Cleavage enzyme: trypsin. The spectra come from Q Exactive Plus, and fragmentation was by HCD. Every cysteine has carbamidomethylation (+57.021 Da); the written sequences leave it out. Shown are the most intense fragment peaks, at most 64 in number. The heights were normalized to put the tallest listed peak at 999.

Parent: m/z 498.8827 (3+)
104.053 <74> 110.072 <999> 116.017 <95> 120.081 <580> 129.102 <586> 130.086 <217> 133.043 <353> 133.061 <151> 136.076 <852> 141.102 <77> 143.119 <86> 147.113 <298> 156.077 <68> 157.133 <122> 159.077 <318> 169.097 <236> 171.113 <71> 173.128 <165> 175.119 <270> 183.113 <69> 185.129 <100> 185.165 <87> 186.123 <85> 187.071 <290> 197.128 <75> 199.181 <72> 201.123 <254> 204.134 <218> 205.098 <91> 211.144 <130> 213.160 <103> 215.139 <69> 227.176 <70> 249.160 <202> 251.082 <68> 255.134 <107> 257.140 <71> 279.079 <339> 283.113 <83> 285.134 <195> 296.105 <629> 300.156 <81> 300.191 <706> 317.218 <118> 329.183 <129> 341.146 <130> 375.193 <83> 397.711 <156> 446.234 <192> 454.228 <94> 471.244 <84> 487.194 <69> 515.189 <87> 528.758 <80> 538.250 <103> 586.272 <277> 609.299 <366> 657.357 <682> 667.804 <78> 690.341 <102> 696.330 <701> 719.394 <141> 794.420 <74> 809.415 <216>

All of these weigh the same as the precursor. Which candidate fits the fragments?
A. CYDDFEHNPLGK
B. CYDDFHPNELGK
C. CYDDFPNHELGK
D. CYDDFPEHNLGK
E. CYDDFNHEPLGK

Choose B, CYDDFHPNELGK.

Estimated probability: 99%
Peak annotations: immonium H 110.072 | immonium F 120.081 | y(1)-H2O+ 129.102 | y(1)-NH3+ 130.086 | a(1)+ 133.043 | immonium Y 136.076 | internal LG-CO 143.119 | y(1)+ 147.113 | internal LG 171.113 | y(2)-H2O+ 186.123 | y(2)+ 204.134 | internal FH-CO 257.140 | internal FH 285.134 | a(2)+ 296.105 | internal ELG 300.156 | y(3)-NH3+ 300.191 | y(3)+ 317.218 | y(6)++ 329.183 | internal PNE 341.146 | y(7)++ 397.711 | internal PNEL 454.228 | y(8)++ 471.244 | internal DDFH 515.189 | y(9)++ 528.758 | y(10)++ 586.272 | y(6)+ 657.357 | y(11)++ 667.804 | y(7)+ 794.420